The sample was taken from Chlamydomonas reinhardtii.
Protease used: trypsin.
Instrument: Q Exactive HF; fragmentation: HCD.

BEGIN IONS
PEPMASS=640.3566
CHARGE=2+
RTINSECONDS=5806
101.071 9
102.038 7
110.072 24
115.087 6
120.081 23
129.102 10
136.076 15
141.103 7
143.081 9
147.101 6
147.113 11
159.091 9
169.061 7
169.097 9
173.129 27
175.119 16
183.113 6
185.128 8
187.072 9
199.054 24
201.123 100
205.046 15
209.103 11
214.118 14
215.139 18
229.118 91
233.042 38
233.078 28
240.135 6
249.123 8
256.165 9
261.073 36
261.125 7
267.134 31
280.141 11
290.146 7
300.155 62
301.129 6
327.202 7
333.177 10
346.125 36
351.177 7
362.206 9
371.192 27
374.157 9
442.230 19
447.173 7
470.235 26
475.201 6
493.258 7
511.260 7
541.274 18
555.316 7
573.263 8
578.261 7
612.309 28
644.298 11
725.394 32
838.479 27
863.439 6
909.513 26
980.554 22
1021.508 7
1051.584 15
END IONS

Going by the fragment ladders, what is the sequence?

For precursor m/z 640.3566 and charge 2+: neutral mass 1278.699 Da.

y series, read from the C-terminus, beginning at water plus a proton (19.018):
y1 147.113: +128.095 = K
y ion 333.177: +186.064 = a gap consistent with W, or A + D, or E + G
y ion 470.235: +137.058 = H
y ion 541.274: +71.039 = A
y ion 612.309: +71.035 = A
y ion 725.394: +113.085 = L/I
y ion 838.479: +113.085 = L/I
y ion 909.513: +71.034 = A
y ion 980.554: +71.041 = A
y ion 1051.584: +71.030 = A
Beyond the last y ion, up to the whole peptide (MH+): 228.12 = a gap consistent with D + L/I, or E + V

From the N-terminus, the b series, with one proton (1.007) as its origin:
b2 229.118: +228.111 = a gap consistent with D + L/I, or E + V, or M + P
b3 300.155: +71.037 = A
b4 371.192: +71.037 = A
b5 442.230: +71.038 = A
b6 555.316: +113.086 = L/I

These steps get as far as (228.111 Da)AAALLAAH(186.064 Da)K, leaving the gaps open. L is written for L/I.

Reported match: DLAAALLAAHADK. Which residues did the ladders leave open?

DL weighs 228.111, for the gap of 228.111.
AD weighs 186.064, for the gap of 186.064.
Total: 1278.693 Da calculated, 1278.699 Da from the precursor.

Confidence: 99%
Ions assigned: immonium H 110.072, internal AA-CO 115.087, y1-H2O 129.102, internal AA 143.081, y1 147.113, internal LA 185.128, internal AD 187.072, a2 201.123, internal AH 209.103, internal AAA 214.118, b2 229.118, internal LAA 256.165, internal AAH 280.141, b3 300.155, internal LAAA 327.202, y3 333.177, internal AAHA 351.177, b4 371.192, b5 442.230, y4 470.235, y5 541.274, b6 555.316, y6 612.309, y7 725.394, y8 838.479, y9 909.513, y10 980.554, y11 1051.584